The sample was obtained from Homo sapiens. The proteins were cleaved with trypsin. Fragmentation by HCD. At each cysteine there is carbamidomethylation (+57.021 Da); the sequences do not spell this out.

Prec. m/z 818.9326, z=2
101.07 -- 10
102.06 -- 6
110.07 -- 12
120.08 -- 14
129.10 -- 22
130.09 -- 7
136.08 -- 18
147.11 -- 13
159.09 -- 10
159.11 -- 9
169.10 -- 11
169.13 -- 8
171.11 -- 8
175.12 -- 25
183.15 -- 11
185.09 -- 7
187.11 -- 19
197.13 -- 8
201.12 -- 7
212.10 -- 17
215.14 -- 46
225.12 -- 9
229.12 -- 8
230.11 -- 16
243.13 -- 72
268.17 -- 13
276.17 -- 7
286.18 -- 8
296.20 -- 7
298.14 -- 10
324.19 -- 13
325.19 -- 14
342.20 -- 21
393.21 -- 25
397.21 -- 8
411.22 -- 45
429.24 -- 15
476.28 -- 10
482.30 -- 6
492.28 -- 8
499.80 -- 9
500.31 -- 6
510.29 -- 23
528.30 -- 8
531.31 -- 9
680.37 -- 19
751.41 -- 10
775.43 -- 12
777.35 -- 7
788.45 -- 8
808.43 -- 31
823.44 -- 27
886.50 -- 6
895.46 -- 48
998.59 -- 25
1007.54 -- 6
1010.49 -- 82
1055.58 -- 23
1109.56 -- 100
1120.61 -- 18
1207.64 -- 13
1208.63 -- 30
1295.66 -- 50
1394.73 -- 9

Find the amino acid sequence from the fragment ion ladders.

The precursor appears at m/z 818.9326 with charge 2+; its neutral mass is 1635.851 Da.

y series from the C-terminal end, starting value H2O + H+ (19.018):
y1 175.12: +156.10 = R
y2 276.17: +101.05 = T
y4 476.28: +200.11 = a mass that would fit L/I + S, or T + V
y6 680.37: +204.09 = a mass that would fit F + G
y7 751.41: +71.04 = A
y8 808.43: +57.02 = G
y9 895.46: +87.03 = S
y10 1010.49: +115.03 = D
y11 1109.56: +99.07 = V
y12 1208.63: +99.07 = V
y13 1295.66: +87.03 = S
y14 1394.73: +99.07 = V
Beyond the last y ion, up to the whole peptide (MH+): 242.13 = a mass that would fit E + L/I, or K + N

We read the b series from the N-terminus, starting from a proton (1.007):
b2 243.13: +242.12 = a mass that would fit E + L/I, or K + N
b3 342.20: +99.07 = V
b4 429.24: +87.04 = S
b5 528.30: +99.06 = V

Reading, N- to C-terminus: <242.12>VSVVDSGA<204.09><200.11>TR (unresolved stretches are given as masses).

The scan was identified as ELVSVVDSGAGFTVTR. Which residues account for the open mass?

EL weighs 242.127, for the gap of 242.12.
GF weighs 204.090, for the gap of 204.09.
TV weighs 200.116, for the gap of 200.11.
The peptide's calculated mass is 1635.847 Da.

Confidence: 99%
Matched peaks: a1 at 102.06, Imm-F at 120.08, int. VS-CO at 159.11, int. VS-H2O at 169.10, y1 at 175.12, int. VS at 187.11, int. TV at 201.12, a2 at 215.14, b2-H2O at 225.12, b2 at 243.13, int. VSV-H2O at 268.17, y2 at 276.17, int. VSV at 286.18, b3-H2O at 324.19, b3 at 342.20, b4-H2O at 411.22, b4 at 429.24, y4 at 476.28, a5 at 500.31, b5-H2O at 510.29, b5 at 528.30, y6 at 680.37, y7 at 751.41, y8 at 808.43, y9 at 895.46, y10 at 1010.49, y11 at 1109.56, y12 at 1208.63, y13 at 1295.66, y14 at 1394.73